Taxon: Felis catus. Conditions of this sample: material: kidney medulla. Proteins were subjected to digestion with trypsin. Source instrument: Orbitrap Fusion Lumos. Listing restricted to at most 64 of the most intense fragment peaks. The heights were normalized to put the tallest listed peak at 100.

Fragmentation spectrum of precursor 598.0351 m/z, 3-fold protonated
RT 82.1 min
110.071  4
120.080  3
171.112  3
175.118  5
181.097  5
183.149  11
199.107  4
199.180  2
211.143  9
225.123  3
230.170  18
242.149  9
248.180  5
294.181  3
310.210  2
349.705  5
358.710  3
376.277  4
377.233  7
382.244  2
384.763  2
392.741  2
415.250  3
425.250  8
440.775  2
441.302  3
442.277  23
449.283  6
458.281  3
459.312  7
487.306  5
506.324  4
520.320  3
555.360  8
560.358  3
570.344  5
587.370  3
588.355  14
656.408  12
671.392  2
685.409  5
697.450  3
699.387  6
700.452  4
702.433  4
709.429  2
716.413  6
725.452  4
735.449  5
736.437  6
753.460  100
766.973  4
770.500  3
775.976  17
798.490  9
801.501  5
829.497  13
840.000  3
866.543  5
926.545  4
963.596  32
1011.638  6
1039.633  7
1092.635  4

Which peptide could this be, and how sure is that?
IQTK(tmt)EPLPTLPLGR
Match confidence: 99%
Next best: nothing close

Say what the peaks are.
171.11 internal LG | 175.12 y1 | 181.10 internal PT-H2O | 183.15 internal PL-CO | 199.11 internal PT | 211.14 internal PL | 225.12 b2-NH3 | 230.17 whole tag | 242.15 b2 | 377.23 y7++ | 415.25 b5++ | 425.25 y4-NH3 | 441.30 internal TK(tmt)-H2O | 442.28 y4 | 459.31 internal TK(tmt) | 487.31 internal K(tmt)E | 520.32 b7++ | 555.36 y5 | 570.34 internal TK(tmt)E-H2O | 587.37 internal QTK(tmt) | 588.36 internal TK(tmt)E | 656.41 y6 | 685.41 internal TK(tmt)EP | 700.45 b4 | 716.41 internal QTK(tmt)E | 725.45 y11++ | 735.45 y7-H2O | 736.44 y7-NH3 | 753.46 y7 | 766.97 y12-H2O++ | 775.98 y12++ | 801.50 a5 | 829.50 b5 | 840.00 y13++ | 866.54 y8 | 926.55 b6 | 963.60 y9 | 1011.64 a7 | 1039.63 b7 | 1092.64 y10

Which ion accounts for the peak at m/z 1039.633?
The signal at m/z 1039.633 is annotated b7: the first 7 residues (IQTKEPL), charge 1+.

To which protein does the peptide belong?
PDZ domain-containing protein (HTRA2, A0ABI7YKA2), residues 234 to 247 (not unique: other genes encoding it, 1).